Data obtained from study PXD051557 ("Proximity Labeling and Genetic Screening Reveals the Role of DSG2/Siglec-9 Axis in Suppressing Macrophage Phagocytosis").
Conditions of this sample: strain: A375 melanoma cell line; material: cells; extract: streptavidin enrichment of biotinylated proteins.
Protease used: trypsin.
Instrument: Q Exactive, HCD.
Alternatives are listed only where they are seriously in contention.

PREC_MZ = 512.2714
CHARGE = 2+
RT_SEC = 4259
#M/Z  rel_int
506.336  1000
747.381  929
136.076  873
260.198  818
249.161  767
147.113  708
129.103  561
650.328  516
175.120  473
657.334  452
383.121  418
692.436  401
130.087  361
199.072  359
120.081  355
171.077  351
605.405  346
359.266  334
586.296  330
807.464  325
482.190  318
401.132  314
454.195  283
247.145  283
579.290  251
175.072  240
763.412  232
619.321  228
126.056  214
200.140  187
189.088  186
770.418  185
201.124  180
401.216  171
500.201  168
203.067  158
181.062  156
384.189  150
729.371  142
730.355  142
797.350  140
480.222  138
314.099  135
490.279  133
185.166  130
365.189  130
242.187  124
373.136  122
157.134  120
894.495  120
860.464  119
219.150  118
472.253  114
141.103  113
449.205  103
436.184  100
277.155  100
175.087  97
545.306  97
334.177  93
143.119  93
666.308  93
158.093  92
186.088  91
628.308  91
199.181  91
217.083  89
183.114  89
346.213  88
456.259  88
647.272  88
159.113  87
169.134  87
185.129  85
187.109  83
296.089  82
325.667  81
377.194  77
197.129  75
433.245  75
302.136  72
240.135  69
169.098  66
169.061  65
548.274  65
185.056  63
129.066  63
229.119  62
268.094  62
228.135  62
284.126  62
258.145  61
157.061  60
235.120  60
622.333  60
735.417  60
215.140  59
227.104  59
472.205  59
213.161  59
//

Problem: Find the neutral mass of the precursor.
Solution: It comes to 1022.528 Da, via (m/z − 1.00728) × 2.

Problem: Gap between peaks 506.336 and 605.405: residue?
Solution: The observed gap, 99.069, agrees with the residue mass of valine (V), 99.068.

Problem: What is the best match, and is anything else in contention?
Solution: ESDSVFVLK [very high, 99%]

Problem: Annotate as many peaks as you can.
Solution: y4 = 506.336, y2 = 260.198, y1 = 147.113, y1-H2O = 129.103, y6 = 692.436, y1-NH3 = 130.087, b2-H2O = 199.072, imm F = 120.081, y5 = 605.405, y3 = 359.266, y7 = 807.464, b4-H2O = 401.132, a2 = 189.088, b5-H2O = 500.201, b3-H2O = 314.099, y2-H2O = 242.187, y8 = 894.495, DSVF internal = 449.205, SVF internal = 334.177, b2 = 217.083, VFV internal = 346.213, b6-H2O = 647.272, SVFV internal = 433.245, DSV internal = 302.136, DSV-H2O internal = 284.126